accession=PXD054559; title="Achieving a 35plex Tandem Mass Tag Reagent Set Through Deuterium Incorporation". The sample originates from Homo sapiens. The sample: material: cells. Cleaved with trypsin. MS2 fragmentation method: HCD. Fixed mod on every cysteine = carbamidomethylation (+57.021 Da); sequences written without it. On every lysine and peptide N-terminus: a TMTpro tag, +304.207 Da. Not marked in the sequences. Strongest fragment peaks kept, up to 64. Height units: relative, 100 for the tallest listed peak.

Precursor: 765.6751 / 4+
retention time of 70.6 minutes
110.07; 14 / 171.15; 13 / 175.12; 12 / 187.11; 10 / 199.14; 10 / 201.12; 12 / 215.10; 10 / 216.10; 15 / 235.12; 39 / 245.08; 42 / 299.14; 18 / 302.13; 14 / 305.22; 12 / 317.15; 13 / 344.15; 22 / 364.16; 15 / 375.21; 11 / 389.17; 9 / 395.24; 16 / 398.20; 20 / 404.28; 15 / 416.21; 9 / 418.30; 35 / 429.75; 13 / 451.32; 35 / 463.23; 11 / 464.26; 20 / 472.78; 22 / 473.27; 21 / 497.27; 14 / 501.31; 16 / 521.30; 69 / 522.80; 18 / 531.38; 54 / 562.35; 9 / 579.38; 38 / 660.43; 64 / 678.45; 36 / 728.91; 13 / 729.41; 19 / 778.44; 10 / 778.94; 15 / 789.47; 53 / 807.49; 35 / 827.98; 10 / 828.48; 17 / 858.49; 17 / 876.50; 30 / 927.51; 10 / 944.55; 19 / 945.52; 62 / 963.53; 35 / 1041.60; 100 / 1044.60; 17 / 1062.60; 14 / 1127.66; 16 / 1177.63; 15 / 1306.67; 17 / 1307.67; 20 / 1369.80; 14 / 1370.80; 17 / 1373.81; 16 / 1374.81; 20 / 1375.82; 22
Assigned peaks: 451.32 -> y1, 579.38 -> y2, 678.45 -> y3, 807.49 -> y4, 944.55 -> y5, 472.78 -> y5(2+), 1041.60 -> y6, 521.30 -> y6(2+), 728.91 -> y10(2+), 778.44 -> y11(2+), 827.98 -> y12(2+), 418.30 -> b1, 531.38 -> b2, 660.43 -> b3, 789.47 -> b4, 876.50 -> b5, 963.53 -> b6, 1062.60 -> b7, 1177.63 -> b8, 1306.67 -> b9, 562.35 -> y2-17, 464.26 -> y5-17(2+), 858.49 -> b5-18, 945.52 -> b6-18, 1044.60 -> b7-18, 171.15 -> int. VV-28, 187.11 -> int. SV, 199.14 -> int. VV, 201.12 -> int. VT, 215.10 -> int. VD, 216.10 -> int. TN, 235.12 -> int. PH, 245.08 -> int. DE, 299.14 -> int. TNT-18, 302.13 -> int. SVD, 317.15 -> int. TNT, 344.15 -> int. VDE, 364.16 -> int. PHE, 389.17 -> int. SSVD, 416.21 -> int. VTNT, 463.23 -> int. VPHE, 110.07 -> imm H, 305.22 -> tag ion, 729.41 -> y10(2+) isotope, 778.94 -> y11(2+) isotope, 828.48 -> y12(2+) isotope, 1307.67 -> b9 isotope
Top hit: LIEESSVDEVVVTNTVPHEVQK (99%)
PTMs: only the fixed ones
Formula: C122[13C]14H225N29[15N]4O45
Monoisotopic mass: 3058.6683 Da
Mass error: +1.0 ppm
Share of listed intensity explained: 82%
Bond coverage: 18 of 21
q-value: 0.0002
Protein match: Phosphoribosyl pyrophosphate synthase-associated protein 1 (PRPSAP1, Q14558)
Organism: Homo sapiens
Observed mass: 3058.671 Da